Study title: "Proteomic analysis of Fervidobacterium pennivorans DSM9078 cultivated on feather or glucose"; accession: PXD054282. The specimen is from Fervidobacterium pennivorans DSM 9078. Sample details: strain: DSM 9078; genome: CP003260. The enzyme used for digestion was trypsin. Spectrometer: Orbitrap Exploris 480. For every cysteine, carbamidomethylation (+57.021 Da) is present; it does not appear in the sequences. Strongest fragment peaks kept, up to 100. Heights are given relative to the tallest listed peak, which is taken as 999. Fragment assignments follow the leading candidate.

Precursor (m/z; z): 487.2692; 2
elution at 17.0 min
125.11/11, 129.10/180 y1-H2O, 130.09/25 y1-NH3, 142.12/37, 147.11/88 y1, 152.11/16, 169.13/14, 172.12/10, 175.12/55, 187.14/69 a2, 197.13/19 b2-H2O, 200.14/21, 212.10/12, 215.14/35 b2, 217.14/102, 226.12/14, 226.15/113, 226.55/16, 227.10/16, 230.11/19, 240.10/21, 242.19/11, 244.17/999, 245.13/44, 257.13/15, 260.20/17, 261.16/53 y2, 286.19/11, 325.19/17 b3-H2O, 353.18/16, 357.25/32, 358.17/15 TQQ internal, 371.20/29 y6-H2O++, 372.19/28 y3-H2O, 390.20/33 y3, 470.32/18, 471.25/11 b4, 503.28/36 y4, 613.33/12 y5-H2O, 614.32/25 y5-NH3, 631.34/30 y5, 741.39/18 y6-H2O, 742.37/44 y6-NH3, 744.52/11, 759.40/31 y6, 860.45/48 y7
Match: LTQQIENK
Certainty: 0.99
Mods: none
Molecular formula: C41H72N12O15
Calculated mass: 972.5240 Da
Precursor mass error: -0.2 ppm
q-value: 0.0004
Protein's organism: Fervidobacterium pennivorans
Order taken from the database: none